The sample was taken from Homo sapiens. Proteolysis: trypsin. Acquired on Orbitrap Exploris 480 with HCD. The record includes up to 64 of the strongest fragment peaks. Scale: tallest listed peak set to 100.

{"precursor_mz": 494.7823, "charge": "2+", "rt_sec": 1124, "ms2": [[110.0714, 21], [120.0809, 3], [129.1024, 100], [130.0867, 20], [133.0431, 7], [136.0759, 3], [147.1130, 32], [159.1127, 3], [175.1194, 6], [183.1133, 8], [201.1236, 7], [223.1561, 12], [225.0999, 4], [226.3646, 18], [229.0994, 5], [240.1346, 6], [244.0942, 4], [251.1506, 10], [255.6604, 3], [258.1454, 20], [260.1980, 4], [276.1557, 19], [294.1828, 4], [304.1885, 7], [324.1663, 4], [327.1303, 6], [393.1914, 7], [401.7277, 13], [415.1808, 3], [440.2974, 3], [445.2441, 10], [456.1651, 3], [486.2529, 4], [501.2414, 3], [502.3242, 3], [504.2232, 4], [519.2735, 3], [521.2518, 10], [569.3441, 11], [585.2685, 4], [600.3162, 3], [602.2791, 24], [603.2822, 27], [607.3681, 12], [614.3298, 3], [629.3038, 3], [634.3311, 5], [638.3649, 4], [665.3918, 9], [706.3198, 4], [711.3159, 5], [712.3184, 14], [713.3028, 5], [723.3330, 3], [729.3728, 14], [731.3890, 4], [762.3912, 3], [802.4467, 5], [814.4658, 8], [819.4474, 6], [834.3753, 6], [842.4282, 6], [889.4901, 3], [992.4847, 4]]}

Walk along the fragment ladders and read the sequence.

The precursor at m/z 494.7823, charge 2+, has a neutral mass of 987.550 Da.

Start at 19.018 (water plus a proton) and follow the y series from the C-terminus:
y1 147.1130: +128.0952 = K
y2 276.1557: +129.0427 = E
y4 502.3242: +226.1685 = maybe L/I + L/I
y5 665.3918: +163.0676 = Y
y6 802.4467: +137.0549 = H
y7 889.4901: +87.0434 = S
Mass difference, last y ion to MH+: 99.07 = V

b series (read from the N-terminus; start 1.007, a proton):
b(n) 324.1663: +323.1590 = residues not identified by this step
b(n) 600.3162: +276.1499 = a gap that fits L/I + Y (order open)
Remainder from the last b ion to MH+ minus water: 370.23 = residues not identified by this step

Given the precursor mass, the b ion at 600.3162 and the y ion at 502.3242 break bonds that are 113.08 apart: L/I
Given the precursor mass, the b ion at 600.3162 and the y ion at 276.1557 break bonds that are 113.09 apart: L/I

Peptide: VSHYLLEK | calculated mass: 987.539 Da. Caveat: nothing in these steps tells L from I.

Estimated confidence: 0.90
Interpreted peaks: y1+ = 147.1130; y2+ = 276.1557; y4+ = 502.3242; y5+ = 665.3918; y6+ = 802.4467; y6++ = 401.7277; y7+ = 889.4901; y7++ = 445.2441; b3+ = 324.1663; b5+ = 600.3162; y1-H2O+ = 129.1024; y1-NH3+ = 130.0867; y2-H2O+ = 258.1454; a2+ = 159.1127; Imm-H = 110.0714; Imm-Y = 136.0759